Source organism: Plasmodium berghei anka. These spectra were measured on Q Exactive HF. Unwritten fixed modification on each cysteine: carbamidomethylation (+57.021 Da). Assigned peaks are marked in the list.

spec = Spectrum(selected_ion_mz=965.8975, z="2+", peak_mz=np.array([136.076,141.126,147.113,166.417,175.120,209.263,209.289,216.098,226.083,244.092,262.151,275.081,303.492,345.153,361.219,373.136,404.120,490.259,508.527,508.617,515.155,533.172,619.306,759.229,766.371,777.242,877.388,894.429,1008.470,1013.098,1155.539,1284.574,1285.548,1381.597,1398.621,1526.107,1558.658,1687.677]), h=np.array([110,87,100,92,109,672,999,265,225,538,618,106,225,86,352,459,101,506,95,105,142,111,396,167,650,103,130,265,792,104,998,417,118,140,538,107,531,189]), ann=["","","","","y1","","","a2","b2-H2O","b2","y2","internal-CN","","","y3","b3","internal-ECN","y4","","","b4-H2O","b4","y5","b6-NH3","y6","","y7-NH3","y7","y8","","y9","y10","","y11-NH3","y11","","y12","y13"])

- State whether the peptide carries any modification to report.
  No reportable modification.

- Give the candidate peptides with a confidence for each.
  NEECNEFNQFEEVSR [0.99]

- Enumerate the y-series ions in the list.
  y1, y2, y3, y4, y5, y6, y7, y8, y9, y10, y11, y12 and y13.